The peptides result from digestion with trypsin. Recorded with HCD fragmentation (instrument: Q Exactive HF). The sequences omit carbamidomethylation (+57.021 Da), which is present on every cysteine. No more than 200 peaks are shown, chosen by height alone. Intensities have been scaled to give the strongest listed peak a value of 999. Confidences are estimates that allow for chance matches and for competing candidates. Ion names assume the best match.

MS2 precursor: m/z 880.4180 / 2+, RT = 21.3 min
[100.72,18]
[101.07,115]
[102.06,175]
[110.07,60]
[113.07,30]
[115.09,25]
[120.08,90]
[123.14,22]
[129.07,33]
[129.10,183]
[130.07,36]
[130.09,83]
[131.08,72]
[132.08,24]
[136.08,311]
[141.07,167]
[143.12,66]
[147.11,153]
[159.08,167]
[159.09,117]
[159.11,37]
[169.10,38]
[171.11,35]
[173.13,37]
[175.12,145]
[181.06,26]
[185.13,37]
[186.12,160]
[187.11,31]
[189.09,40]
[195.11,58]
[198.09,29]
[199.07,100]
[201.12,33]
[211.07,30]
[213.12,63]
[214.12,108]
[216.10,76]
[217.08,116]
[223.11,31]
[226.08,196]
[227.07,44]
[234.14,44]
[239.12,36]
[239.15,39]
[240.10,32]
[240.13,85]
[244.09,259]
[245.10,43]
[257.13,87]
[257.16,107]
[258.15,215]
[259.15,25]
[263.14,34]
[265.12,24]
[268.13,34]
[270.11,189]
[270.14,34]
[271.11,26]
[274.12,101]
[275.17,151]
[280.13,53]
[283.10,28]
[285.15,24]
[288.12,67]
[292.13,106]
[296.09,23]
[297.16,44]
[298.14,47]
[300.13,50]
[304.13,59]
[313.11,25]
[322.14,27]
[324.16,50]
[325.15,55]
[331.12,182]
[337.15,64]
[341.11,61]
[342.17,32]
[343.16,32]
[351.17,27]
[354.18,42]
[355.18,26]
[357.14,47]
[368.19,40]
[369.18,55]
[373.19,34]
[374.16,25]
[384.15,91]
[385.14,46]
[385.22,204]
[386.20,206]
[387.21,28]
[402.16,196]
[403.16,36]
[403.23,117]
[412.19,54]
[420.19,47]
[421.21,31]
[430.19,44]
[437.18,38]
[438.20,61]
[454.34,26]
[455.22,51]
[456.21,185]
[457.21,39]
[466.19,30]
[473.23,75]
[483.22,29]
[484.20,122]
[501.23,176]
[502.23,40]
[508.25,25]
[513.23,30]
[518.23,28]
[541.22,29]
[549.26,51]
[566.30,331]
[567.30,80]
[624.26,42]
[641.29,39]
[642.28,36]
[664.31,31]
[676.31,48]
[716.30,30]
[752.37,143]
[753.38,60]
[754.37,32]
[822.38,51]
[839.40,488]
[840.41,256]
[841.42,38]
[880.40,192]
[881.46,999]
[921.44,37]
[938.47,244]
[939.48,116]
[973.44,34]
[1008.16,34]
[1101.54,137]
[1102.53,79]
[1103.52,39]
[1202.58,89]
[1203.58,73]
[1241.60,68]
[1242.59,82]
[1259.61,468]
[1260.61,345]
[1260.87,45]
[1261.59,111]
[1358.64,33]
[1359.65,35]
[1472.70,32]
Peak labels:
147.11 y1
275.17 y2
403.23 y3
566.30 y4
752.37 y5
839.40 y6
938.47 y7
1101.54 y8
1202.58 y9
1259.61 y10
1472.70 y12
159.08 b2
288.12 b3
402.16 b4
501.23 b5
921.44 b9
129.10 y1-H2O
130.09 y1-NH3
257.16 y2-H2O
258.15 y2-NH3
385.22 y3-H2O
386.20 y3-NH3
549.26 y4-NH3
1241.60 y10-H2O
1242.59 y10-NH3
141.07 b2-H2O
270.11 b3-H2O
384.15 b4-H2O
385.14 b4-NH3
483.22 b5-H2O
484.20 b5-NH3
541.22 b6-NH3
641.29 b7-H2O
642.28 b7-NH3
131.08 a2
374.16 a4
473.23 a5
159.11 internal VS-CO
169.10 internal VS-H2O
186.12 internal NV-CO
187.11 internal VS
189.09 internal SE-CO
199.07 internal SE-H2O
214.12 internal NV
216.10 internal EN-CO
217.08 internal SE
226.08 internal EN-H2O
244.09 internal EN
257.13 internal QQ
263.14 internal YV
265.12 internal TY
274.12 internal SW
292.13 internal YQ
304.13 internal GTY-H2O
313.11 internal SEN-H2O
322.14 internal GTY
325.15 internal ENV-H2O
331.12 internal SEN
343.16 internal ENV
355.18 internal VSW-H2O
373.19 internal VSW
420.19 internal YQQ
421.21 internal VGTY
430.19 internal SENV
437.18 internal SWY
101.07 Q immonium
102.06 E immonium
136.08 Y immonium
159.09 W immonium
245.10 internal EN iso1
259.15 y2-NH3 iso1
271.11 b3-H2O iso1
387.21 y3-NH3 iso1
403.16 b4 iso1
502.23 b5 iso1
567.30 y4 iso1
840.41 y6 iso1
841.42 y6 iso2
939.48 y7 iso1
1203.58 y9 iso1
1260.61 y10 iso1
Best match: ASENVGTYVSWYQQK
Confidence in the match: high
Lower-ranked matches: none close
Molecular formula: C79H114N20O26; Error: +0.1 ppm; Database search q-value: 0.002; Observed mass: 1758.821 Da; Residues whose order the peaks leave open: A1-S2